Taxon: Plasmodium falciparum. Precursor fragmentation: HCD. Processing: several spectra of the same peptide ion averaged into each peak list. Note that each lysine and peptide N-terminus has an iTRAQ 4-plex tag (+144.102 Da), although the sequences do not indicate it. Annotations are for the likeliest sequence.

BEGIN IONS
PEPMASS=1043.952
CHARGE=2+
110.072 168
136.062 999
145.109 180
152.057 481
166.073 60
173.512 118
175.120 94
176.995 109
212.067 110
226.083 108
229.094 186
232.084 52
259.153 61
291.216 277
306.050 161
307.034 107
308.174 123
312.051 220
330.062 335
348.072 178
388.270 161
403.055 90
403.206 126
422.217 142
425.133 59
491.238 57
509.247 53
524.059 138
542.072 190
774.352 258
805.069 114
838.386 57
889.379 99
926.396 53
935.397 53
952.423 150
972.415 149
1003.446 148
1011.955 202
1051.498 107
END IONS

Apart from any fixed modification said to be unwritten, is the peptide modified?
Yes, it bears oxidation on M9.

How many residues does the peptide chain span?
It contains 16 residues.

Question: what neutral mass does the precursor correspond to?
2085.889 Da, obtained as 2 × (m/z − 1.00728).

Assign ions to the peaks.
175.120 = y1 +R, 403.206 = y3 +NN, 774.352 = y6 +QNE, 889.379 = y7 +D, 308.174 = b1 +Y, 422.217 = b2 +N, 509.247 = b3 +S, 838.386 = b6 +TNN, 952.423 = b7 +N, 1051.498 = b8 +V, 972.415 = y8-CH4SO, 491.238 = b3-H2O, 935.397 = b7-NH3, 1011.955 = prec-CH4SO++, 145.109 = intact tag

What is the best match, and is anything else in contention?
YNSTNNNVM(+15.99)DQNENNR (99%)

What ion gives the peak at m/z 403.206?
The ion observed at m/z 403.206 is y3. It represents the last 3 residues (NNR), charge 1+.

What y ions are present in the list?
y1, y3, y6 and y7.